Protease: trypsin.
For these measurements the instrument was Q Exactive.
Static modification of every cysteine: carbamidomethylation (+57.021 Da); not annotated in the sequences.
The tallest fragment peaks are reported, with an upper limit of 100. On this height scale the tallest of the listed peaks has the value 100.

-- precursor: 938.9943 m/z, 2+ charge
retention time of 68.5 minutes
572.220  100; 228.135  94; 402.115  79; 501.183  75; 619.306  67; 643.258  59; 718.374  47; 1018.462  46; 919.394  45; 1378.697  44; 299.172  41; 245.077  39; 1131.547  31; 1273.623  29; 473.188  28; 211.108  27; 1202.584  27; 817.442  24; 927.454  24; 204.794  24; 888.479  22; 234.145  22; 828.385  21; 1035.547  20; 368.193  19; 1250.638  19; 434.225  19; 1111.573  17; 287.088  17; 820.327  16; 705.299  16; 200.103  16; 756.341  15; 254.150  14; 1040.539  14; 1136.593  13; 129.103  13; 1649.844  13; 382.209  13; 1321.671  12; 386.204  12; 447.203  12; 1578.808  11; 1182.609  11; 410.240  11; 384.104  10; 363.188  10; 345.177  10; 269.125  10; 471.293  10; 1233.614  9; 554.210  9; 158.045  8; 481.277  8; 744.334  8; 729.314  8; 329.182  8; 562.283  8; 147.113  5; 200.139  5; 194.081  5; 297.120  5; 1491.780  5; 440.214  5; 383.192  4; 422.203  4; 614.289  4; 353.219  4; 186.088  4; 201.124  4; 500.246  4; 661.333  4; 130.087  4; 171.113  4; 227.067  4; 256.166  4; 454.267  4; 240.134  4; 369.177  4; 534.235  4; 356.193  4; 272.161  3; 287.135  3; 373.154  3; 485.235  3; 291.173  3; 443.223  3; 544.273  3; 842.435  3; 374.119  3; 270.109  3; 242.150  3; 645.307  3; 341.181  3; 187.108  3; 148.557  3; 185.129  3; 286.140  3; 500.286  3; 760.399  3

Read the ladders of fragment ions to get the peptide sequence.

The neutral mass of the precursor (m/z 938.9943, 2+) is 1875.974 Da.

The y ladder begins at 19.018 (water plus a proton) and is read from the C-terminus:
y1 147.113: +128.095 = K
y2 234.145: +87.032 = S
y3 363.188: +129.043 = E
y4 434.225: +71.037 = A
y5 562.283: +128.058 = Q
y6 619.306: +57.023 = G
y7 718.374: +99.068 = V
y8 817.442: +99.068 = V
y9 888.479: +71.037 = A
y10 1035.547: +147.068 = F
y11 1136.593: +101.046 = T
y12 1250.638: +114.045 = N
y13 1321.671: +71.033 = A
y14 1378.697: +57.026 = G
y15 1491.780: +113.083 = L/I
y16 1578.808: +87.028 = S
y17 1649.844: +71.036 = A
Step from the final y ion to the whole peptide (MH+): 227.14 = tentatively A + R, or L/I + N, or Q + V, order unknown

The b series goes from the N-terminus, and its starting value is a proton (1.007):
b2 228.135: +227.128 = tentatively A + R, or L/I + N, or Q + V, order unknown
b3 299.172: +71.037 = A
b4 386.204: +87.032 = S
b ion 842.435: +456.231 = a gap, left open

Partial sequence: <gap 227.128>ASLGANTFAVVGQAESK. Mass does not tell L from I, so L stands for either.

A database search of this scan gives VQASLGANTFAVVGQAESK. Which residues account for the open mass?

- VQ: calculated 227.127, observed 227.128
The whole peptide comes to 1875.969 Da, against 1875.974 measured.

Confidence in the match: 0.99
Matched peaks:
147.11,y1 +K
234.15,y2 +S
363.19,y3 +E
434.23,y4 +A
562.28,y5 +Q
619.31,y6 +G
718.37,y7 +V
817.44,y8 +V
888.48,y9 +A
1035.55,y10 +F
1136.59,y11 +T
1250.64,y12 +N
1321.67,y13 +A
1378.70,y14 +G
1491.78,y15 +L
1578.81,y16 +S
1649.84,y17 +A
228.14,b2 +VQ
299.17,b3 +A
386.20,b4 +S
842.44,b9
129.10,y1-H2O
130.09,y1-NH3
345.18,y3-H2O
544.27,y5-H2O
1233.61,y12-NH3
211.11,b2-NH3
368.19,b4-H2O
369.18,b4-NH3
481.28,b5-H2O
200.14,a2
242.15,LGA internal
254.15,ASL-H2O internal
256.17,VVG internal
269.13,QAS-H2O internal
272.16,ASL internal
287.14,QAS internal
329.18,ASLG internal
356.19,LGAN internal